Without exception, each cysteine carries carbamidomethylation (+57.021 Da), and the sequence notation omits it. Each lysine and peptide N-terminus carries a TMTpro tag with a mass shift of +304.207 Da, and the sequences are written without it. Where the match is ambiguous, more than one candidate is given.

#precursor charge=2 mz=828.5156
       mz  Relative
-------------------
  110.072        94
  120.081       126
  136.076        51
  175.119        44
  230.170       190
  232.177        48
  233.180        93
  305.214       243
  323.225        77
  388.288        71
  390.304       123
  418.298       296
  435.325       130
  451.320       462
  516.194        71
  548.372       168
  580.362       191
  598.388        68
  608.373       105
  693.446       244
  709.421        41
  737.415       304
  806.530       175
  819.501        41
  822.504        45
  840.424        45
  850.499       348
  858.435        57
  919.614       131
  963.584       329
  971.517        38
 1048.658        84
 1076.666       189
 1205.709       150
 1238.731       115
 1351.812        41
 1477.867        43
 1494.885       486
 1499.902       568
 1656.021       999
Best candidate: LW[+3.9949]ELLLEK
Posterior probability: 90%
Calculated mass: 1655.0155 Da
Precursor mass error: +0.7 ppm
Explained intensity: 64%
Bonds covered: 7 of 7
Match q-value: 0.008
Protein match: Spectrin alpha chain, non-erythrocytic 1 (SPTAN1, A0A9F2WB58)
Order taken from the database: none
Ion assignments: 305.214 is tag ion, 390.304 is a1, 418.298 is b1, 451.320 is y1, 580.362 is y2, 608.373 is b2, 693.446 is y3, 709.421 is a3, 737.415 is b3, 806.530 is y4, 822.504 is a4, 850.499 is b4, 919.614 is y5, 963.584 is b5, 1048.658 is y6, 1076.666 is b6, 1205.709 is b7, 1238.731 is y7, 1656.021 is precursor

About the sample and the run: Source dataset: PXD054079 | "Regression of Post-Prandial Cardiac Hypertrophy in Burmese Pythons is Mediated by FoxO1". The sample was taken from Python bivittatus. The sample: material: heart ventricle tissue; mixed: pooled feeding timepoints (TMT multiplex). Cleavage enzyme: trypsin. For these measurements the instrument was Q Exactive HF-X. Note that fragments of known charge are reported as if singly charged.